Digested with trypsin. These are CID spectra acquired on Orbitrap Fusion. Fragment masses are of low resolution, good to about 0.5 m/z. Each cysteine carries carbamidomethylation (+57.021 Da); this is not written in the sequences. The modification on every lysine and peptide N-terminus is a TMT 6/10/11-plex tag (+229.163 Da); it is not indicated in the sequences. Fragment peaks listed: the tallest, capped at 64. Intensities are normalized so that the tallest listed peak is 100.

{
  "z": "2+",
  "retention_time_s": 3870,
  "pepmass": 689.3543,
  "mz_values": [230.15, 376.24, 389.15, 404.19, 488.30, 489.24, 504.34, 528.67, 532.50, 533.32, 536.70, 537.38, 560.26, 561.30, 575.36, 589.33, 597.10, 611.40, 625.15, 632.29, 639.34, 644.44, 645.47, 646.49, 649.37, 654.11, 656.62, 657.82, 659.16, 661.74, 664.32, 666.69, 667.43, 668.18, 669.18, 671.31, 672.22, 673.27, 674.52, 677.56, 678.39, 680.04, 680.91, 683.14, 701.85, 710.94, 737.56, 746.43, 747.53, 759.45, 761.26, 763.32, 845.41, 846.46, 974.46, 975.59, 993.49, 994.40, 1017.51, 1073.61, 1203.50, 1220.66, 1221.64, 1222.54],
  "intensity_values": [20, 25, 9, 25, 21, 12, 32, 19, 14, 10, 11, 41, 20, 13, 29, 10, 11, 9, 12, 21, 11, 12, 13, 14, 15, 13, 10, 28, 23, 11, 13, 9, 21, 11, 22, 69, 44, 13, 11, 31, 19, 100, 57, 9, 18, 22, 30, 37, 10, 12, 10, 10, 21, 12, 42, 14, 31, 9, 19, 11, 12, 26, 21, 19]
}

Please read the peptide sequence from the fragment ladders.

Neutral mass 1376.694 Da (precursor m/z 689.3543, 2+).

y series, C-terminal end first, starting from the mass of water plus a proton (19.018):
y 404.19: +385.17 = a stretch of undetermined residues
y 632.29: +228.10 = possibly D + L/I, or E + V, or M + P, or N + N (order not shown)
y 761.26: +128.97 = E
y 1017.51: +256.25 = maybe Q + Q
Step from the last y ion to MH+: 360.19 = M with the terminal +229.16

The b-ion series, read from the N-terminus, with a start of 1.007 (one proton):
b2 489.24: +488.23 = possibly C(+57.02) + V, or M + Q, after taking off the terminal +229.16 (order not shown)
b4 746.43: +257.19 = possibly A + W, or C(+57.02) + P, or E + Q, or R + T (order not shown)
b5 845.41: +98.98 = V
b6 974.46: +129.05 = E
b8 1203.50: +229.04 = possibly D + N, or Q + T (order not shown)
Between the last b ion and the whole peptide (MH+ - H2O): 156.19 = R

Given the precursor mass, the b ion at 489.24 and the y ion at 1017.51 break bonds that are 128.04 apart: Q
Given the precursor mass, the b ion at 489.24 and the y ion at 761.26 break bonds that are 128.21 apart: Q

Result: MQQEVE[229.04 Da]R, incomplete where a mass is shown.

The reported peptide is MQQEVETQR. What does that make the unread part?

229.04 Da is TQ, whose residues add up to 229.106.
Calculated mass 1376.692 Da; observed 1376.694 Da.

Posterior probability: 0.99
Peak annotations:
y3 404.19
b2 489.24
a3 589.33
y5 632.29
prec-H2O++ 680.04
b4 746.43
b4 13C 747.53
y6 761.26
b5 845.41
b5 13C 846.46
b6 974.46
b6 13C 975.59
y8 1017.51
b8 1203.50